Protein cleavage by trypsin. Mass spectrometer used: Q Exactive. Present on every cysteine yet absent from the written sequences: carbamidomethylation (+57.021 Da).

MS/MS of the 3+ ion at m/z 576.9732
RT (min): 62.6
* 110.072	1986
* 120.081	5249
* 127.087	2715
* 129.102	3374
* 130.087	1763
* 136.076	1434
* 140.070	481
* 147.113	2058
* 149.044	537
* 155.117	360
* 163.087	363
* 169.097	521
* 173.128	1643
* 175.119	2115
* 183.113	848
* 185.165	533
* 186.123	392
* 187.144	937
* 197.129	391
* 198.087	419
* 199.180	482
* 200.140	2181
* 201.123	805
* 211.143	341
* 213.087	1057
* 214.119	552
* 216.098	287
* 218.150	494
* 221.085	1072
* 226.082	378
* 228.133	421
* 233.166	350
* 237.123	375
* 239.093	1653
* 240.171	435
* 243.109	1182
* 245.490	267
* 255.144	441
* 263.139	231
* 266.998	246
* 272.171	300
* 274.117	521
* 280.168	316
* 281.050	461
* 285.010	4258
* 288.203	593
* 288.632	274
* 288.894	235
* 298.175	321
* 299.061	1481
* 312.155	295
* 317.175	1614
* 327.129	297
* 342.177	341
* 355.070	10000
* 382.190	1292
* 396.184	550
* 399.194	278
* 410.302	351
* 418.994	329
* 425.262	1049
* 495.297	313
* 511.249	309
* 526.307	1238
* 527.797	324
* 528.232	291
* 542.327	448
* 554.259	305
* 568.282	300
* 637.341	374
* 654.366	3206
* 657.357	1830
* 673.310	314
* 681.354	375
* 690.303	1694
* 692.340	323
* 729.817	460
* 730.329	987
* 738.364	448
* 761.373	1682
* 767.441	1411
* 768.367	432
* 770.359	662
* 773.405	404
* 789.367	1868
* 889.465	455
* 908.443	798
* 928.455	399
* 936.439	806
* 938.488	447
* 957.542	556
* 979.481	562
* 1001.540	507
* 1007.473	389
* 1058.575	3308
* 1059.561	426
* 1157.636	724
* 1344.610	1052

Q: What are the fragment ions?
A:
110.072  imm H
120.081  imm F
175.119  y1
213.087  b2-H2O
255.144  y4-NH3(2+)
288.203  y2
312.155  b3-H2O
342.177  int VNQ
425.262  y3
526.307  y4
554.259  b5-H2O
637.341  y5-NH3
654.366  y5
767.441  y6
1001.540  y8
1058.575  y9
1157.636  y10

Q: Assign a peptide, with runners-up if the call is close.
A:
#1 ETVNQVGSFIQTHLR [0.99]